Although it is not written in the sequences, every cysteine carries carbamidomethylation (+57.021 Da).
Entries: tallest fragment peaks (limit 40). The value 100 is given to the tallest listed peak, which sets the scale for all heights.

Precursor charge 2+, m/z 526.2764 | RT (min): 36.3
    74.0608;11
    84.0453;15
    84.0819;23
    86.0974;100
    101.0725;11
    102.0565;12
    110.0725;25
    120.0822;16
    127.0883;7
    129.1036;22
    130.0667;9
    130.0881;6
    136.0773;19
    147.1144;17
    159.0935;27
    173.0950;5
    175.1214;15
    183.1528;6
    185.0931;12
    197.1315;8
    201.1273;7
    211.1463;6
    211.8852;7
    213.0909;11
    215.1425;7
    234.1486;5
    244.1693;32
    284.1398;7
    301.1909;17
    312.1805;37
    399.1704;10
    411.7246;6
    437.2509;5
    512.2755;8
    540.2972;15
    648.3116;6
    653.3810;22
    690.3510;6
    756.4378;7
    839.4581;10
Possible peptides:
1. DPWLLDHR 98%
Chemical formula: C48H70N14O13
Matched intensity: 48%
Cleavages seen: 5 of 7
Specificity: one end was not made by the enzyme
Order taken from the database: D1-P2, L5-D6
Fragment assignments: imm L/I (86.0974); imm H (110.0725); imm W (159.0935); y1 (175.1214); a2 (185.0931); b2 (213.0909); y2 (312.1805); b3 (399.1704); y6-17(2+) (411.7246); y4 (540.2972); y5 (653.3810); y6 (839.4581)

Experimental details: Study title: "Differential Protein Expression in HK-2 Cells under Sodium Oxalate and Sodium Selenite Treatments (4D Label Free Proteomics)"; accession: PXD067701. Taxon: Homo sapiens. The sample: strain: HK-2; material: cells. Digest: trypsin. Instrument: Q Exactive; fragmentation: HCD.